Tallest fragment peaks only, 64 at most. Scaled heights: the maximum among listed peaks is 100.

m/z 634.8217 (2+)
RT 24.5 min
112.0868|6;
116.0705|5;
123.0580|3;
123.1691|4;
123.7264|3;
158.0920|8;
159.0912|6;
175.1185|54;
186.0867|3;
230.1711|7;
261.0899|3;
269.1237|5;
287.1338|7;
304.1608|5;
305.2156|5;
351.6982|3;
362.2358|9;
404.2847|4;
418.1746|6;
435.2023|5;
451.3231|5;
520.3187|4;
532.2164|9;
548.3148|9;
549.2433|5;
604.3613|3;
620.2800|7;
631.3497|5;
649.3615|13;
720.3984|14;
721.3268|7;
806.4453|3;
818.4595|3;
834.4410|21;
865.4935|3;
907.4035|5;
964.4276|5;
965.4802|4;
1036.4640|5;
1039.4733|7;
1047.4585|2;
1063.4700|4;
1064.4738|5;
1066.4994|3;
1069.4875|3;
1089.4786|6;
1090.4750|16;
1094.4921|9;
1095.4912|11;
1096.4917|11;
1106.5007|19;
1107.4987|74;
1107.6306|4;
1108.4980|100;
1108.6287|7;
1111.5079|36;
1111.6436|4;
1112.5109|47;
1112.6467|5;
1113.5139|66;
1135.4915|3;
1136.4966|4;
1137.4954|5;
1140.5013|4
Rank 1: (+304.21)-GWTANMER
How sure: very high, 99%
Modified residues: a TMTpro tag on the N-terminus | Molecular formula: C48[13C]7H86N14[15N]2O16S | Monoisotopic mass: 1267.6304 Da | Precursor error: -1.2 ppm | Intensity explained: 29% | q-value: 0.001 | Precursor neutral mass: 1267.629 Da | Peptide ends: one end was not made by the enzyme | Order not fixed by the main ion series: none
Ions assigned:
112.0868	Imm-R-NH3
158.0920	y1-NH3
159.0912	Imm-W
175.1185	y1
287.1338	y2-NH3
304.1608	y2
305.2156	tag ion
362.2358	b1
418.1746	y3-NH3
435.2023	y3
520.3187	a2
532.2164	y4-NH3
548.3148	b2
549.2433	y4
620.2800	y5
631.3497	b3-H2O
649.3615	b3
720.3984	b4
721.3268	y6
806.4453	a5
834.4410	b5
907.4035	y7
965.4802	b6

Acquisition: Taxon: Homo sapiens. Protease for the digest: trypsin. Spectra were acquired by HCD fragmentation.